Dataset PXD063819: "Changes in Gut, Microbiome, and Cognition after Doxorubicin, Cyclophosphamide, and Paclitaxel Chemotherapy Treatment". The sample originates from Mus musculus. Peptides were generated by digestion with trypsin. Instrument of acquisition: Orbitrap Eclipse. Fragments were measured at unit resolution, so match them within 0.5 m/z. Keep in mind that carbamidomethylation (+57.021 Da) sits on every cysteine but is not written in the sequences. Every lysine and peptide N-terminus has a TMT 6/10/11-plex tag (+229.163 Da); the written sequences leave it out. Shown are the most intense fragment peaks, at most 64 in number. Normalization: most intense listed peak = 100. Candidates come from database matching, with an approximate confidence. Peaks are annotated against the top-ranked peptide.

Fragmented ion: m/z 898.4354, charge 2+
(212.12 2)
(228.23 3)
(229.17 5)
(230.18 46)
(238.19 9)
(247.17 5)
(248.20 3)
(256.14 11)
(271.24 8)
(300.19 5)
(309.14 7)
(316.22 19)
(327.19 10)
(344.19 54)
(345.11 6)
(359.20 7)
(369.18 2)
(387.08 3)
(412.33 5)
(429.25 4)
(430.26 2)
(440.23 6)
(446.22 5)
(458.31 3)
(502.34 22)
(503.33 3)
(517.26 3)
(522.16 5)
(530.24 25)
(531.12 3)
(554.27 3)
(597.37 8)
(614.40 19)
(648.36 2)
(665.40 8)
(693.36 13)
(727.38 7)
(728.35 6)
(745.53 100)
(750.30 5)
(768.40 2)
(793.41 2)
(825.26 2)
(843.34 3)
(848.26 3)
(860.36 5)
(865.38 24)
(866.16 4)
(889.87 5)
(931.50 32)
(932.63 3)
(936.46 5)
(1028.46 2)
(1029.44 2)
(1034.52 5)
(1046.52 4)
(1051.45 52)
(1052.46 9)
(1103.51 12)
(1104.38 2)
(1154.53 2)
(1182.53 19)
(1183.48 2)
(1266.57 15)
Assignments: 271.24 is y2-NH3 | 316.22 is a1 | 344.19 is b1 | 359.20 is y3 | 429.25 is y4-NH3 | 446.22 is y4 | 502.34 is a2 | 517.26 is y5 | 530.24 is b2 | 531.12 is b2 M+1 | 597.37 is y6-NH3 | 614.40 is y6 | 665.40 is a3 | 693.36 is b3 | 727.38 is y7-H2O | 745.53 is y7 | 750.30 is b4 | 843.34 is y8-NH3 | 860.36 is y8 | 865.38 is b5 | 931.50 is y9 | 932.63 is y9 M+1 | 936.46 is b6 | 1028.46 is y10-H2O | 1029.44 is y10-NH3 | 1034.52 is b7-NH3 | 1046.52 is y10 | 1051.45 is b7 | 1052.46 is b7 M+1 | 1103.51 is y11 | 1104.38 is y11 M+1 | 1154.53 is a8 | 1182.53 is b8 | 1183.48 is b8 M+1 | 1266.57 is y12
Best candidate: NWYGDADMPASALR
Reliability: 99%
Calculated monoisotopic mass: 1794.8562 Da
Precursor error: +0.0 ppm
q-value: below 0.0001
Order not fixed by the main ion series: A12-R14